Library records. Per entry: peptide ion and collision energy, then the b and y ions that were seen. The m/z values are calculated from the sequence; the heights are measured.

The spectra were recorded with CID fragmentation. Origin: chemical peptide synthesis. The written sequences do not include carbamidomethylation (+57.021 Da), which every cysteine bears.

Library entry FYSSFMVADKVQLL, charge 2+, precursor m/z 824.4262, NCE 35
(245.186,6)(y2) (311.139,2)(b2) (373.245,4)(y3) (398.171,2)(b3) (443.274,2)(y8++)
(472.313,3)(y4) (582.328,3)(y10++) (588.773,3)(b10++) (600.408,12)(y5) (625.844,2)(y11++)
(632.271,6)(b5) (638.308,14)(b11++) (669.360,4)(y12++) (702.337,69)(b12++) (715.435,36)(y6)
(750.892,27)(y13++) (758.879,100)(b13++) (763.312,16)(b6) (786.472,28)(y7) (862.380,18)(b7)
(885.540,13)(y8) (933.417,9)(b8) (1016.581,11)(y9) (1048.444,11)(b9) (1163.649,4)(y10)
(1176.539,8)(b10) (1250.681,2)(y11) (1275.608,24)(b11) (1337.713,3)(y12) (1403.666,29)(b12)

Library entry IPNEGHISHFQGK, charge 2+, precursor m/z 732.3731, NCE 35
(332.193,3)(y3) (454.230,5)(b4) (479.261,9)(y4) (493.246,1)(b9++) (505.762,3)(y9++)
(511.251,2)(b5) (566.780,4)(b10++) (570.283,5)(y10++) (616.320,11)(y5) (627.305,30)(y11++)
(630.810,12)(b11++) (648.310,11)(b6) (659.320,9)(b12++) (675.831,100)(y12++) (703.352,28)(y6)
(761.394,12)(b7) (816.436,12)(y7) (848.426,4)(b8) (953.495,8)(y8) (985.485,10)(b9)
(1010.517,15)(y9) (1132.553,10)(b10) (1139.559,6)(y10) (1253.602,7)(y11) (1260.612,8)(b11)
(1317.633,1)(b12)

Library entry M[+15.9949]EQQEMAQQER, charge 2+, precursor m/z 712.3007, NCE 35
(277.085,11)(b2) (304.162,25)(y2) (381.682,2)(y6++) (405.144,21)(b3) (432.220,64)(y3)
(510.232,1)(y8++) (533.202,19)(b4) (560.279,65)(y4) (574.262,5)(y9++) (631.316,100)(y5)
(662.245,37)(b5) (762.356,54)(y6) (793.286,33)(b6) (864.323,35)(b7) (891.399,46)(y7)
(992.381,36)(b8) (1019.457,38)(y8) (1120.440,17)(b9) (1147.516,18)(y9) (1249.482,13)(b10)
(1276.559,2)(y10)

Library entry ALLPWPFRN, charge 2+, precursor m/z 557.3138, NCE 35
(185.128,8)(b2) (298.213,19)(b3) (408.711,100)(y6++) (465.253,40)(y7++) (491.287,4)(b8++)
(533.283,18)(y4) (581.345,7)(b5) (719.362,2)(y5) (816.415,64)(y6) (825.466,1)(b7)
(929.499,3)(y7) (981.567,1)(b8)

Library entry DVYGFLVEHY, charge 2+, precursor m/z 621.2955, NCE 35
(182.081,2)(y1) (215.103,14)(b2) (319.140,9)(y2) (378.166,11)(b3) (435.187,12)(b4)
(448.183,21)(y3) (514.248,100)(y8++) (530.759,20)(b9++) (547.251,47)(y4) (563.782,4)(y9++)
(582.256,23)(b5) (660.335,37)(y5) (695.340,28)(b6) (794.408,15)(b7) (807.404,18)(y6)
(864.425,50)(y7) (923.451,6)(b8) (1027.488,60)(y8) (1060.510,15)(b9)

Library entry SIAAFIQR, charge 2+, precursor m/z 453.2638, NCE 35
(175.119,4)(y1) (201.123,33)(b2) (272.160,16)(b3) (303.178,8)(y2) (343.198,15)(b4)
(353.206,11)(y6++) (416.262,17)(y3) (490.266,7)(b5) (563.330,29)(y4) (603.350,4)(b6)
(634.367,22)(y5) (705.404,100)(y6) (731.409,4)(b7)

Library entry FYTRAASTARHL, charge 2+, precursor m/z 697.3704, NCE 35
(269.161,15)(y2) (311.139,4)(b2) (355.685,4)(b6++) (399.201,3)(b7++) (412.187,3)(b3)
(425.262,5)(y3) (449.725,3)(b8++) (485.243,3)(b9++) (491.781,3)(y9++) (496.299,5)(y4)
(542.305,17)(y10++) (563.294,100)(b10++) (568.288,23)(b4) (597.347,8)(y5) (623.836,45)(y11++)
(631.823,80)(b11++) (639.325,9)(b5) (684.379,11)(y6) (710.362,4)(b6) (755.416,17)(y7)
(826.453,27)(y8) (898.442,7)(b8) (969.479,12)(b9) (1083.602,20)(y10) (1125.580,13)(b10)

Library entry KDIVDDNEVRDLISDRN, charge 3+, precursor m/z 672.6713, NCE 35
(244.129,3)(b2) (289.162,5)(y2) (357.213,3)(b3) (456.282,3)(b4) (491.221,4)(y4)
(494.762,2)(y8++) (544.296,18)(y9++) (571.309,5)(b5) (592.799,2)(b10++) (604.305,3)(y5)
(608.818,3)(y10++) (650.312,5)(b11++) (665.839,8)(y11++) (686.336,4)(b6) (706.854,4)(b12++)
(717.389,6)(y6) (723.353,15)(y12++) (763.396,3)(b13++) (780.866,29)(y13++) (830.400,23)(y14++)
(832.416,2)(y7) (864.426,10)(b15++) (886.942,47)(y15++) (929.421,8)(b8) (944.456,100)(y16++)
(988.517,1)(y8)

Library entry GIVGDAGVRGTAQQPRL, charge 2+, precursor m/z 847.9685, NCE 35
(385.256,3)(y3) (513.314,2)(y4) (591.839,2)(y11++) (627.357,100)(y12++) (641.373,2)(y5)
(684.871,2)(y13++) (712.410,3)(y6) (713.381,2)(y14++) (762.916,2)(y15++) (782.421,15)(b16++)
(813.458,2)(y7) (819.458,1)(y16++) (825.458,9)(b9) (870.479,12)(y8) (1054.564,2)(b12)
(1182.670,4)(y11) (1310.681,9)(b14)

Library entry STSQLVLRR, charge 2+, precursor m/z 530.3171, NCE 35
(175.119,64)(y1) (189.087,13)(b2) (272.190,5)(y4++) (276.119,2)(b3) (331.220,9)(y2)
(392.761,22)(y6++) (404.178,12)(b4) (436.277,61)(y7++) (443.261,1)(b8++) (444.304,27)(y3)
(486.801,17)(y8++) (517.262,11)(b5) (543.373,24)(y4) (616.330,8)(b6) (656.457,16)(y5)
(729.414,3)(b7) (784.515,4)(y6) (871.547,5)(y7) (885.515,100)(b8)

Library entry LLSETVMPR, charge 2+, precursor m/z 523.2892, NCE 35
(175.119,2)(y1) (227.175,23)(b2) (272.172,19)(y2) (314.207,4)(b3) (403.212,30)(y3)
(410.205,5)(y7++) (443.250,5)(b4) (466.747,3)(y8++) (502.281,15)(y4) (544.298,4)(b5)
(603.328,18)(y5) (643.366,13)(b6) (732.371,8)(y6) (774.407,8)(b7) (819.403,100)(y7)
(932.487,2)(y8)